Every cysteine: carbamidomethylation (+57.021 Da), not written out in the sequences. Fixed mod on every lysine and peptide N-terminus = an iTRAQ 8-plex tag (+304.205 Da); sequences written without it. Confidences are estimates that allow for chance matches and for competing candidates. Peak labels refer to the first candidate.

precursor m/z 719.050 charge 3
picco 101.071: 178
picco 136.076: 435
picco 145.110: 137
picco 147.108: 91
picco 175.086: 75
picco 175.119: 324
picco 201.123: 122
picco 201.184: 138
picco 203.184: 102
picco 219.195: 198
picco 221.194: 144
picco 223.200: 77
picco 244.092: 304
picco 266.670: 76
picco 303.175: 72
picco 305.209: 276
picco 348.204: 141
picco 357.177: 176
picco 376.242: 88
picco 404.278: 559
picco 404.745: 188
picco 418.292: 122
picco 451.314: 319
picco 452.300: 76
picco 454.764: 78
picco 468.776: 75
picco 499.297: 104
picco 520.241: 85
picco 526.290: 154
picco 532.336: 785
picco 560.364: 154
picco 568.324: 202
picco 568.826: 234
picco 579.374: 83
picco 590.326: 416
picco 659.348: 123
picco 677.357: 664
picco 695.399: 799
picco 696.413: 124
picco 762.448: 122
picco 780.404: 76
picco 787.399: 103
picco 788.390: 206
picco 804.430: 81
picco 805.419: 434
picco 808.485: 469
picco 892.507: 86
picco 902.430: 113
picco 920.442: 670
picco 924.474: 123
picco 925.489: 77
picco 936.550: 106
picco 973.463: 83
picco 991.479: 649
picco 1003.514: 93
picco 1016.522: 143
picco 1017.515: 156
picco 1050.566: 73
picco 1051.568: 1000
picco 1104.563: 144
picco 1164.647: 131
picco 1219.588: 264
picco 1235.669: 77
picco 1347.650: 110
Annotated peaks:
175.119: y1 +R
590.326: y6
677.357: y7 +S
805.419: y8 +Q
920.442: y9 +D
991.479: y10 +A
1104.563: y11 +L
1219.588: y12 +D
1347.650: y13 +Q
404.278: b1 +V
532.336: b2 +Q
695.399: b3 +Y
808.485: b4 +L
936.550: b5 +Q
1051.568: b6 +D
1164.647: b7 +L
659.348: y7-H2O
787.399: y8-H2O
788.390: y8-NH3
902.430: y9-H2O
973.463: y10-H2O
244.092: internal QD
357.177: internal LQD
520.241: internal YLQD
101.071: imm Q
136.076: imm Y
Sequence: VQYLQDLADQSGSGTIR
Match confidence: 99%
Molecular formula: C85[13C]7H151N26[15N]O32 | Calculated monoisotopic mass: 2154.1224 Da | Share of listed intensity explained: 66% | Cleavages seen: 12 of 16 | Source protein: NAD-dependent epimerase/dehydratase domain-containing protein (PTTT1_LOCUS32753, A0A8J9S9Z5) | Position in protein: 52-68 | Protein's organism: Phaeodactylum tricornutum | Precursor neutral mass: 2154.128 Da | Order taken from the database: G12-I16

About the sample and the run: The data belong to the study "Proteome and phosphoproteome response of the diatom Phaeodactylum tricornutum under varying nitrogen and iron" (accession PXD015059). Taxon: Phaeodactylum tricornutum. Conditions of this sample: material: cells. Protease for the digest: trypsin. Recorded on LTQ Orbitrap Velos.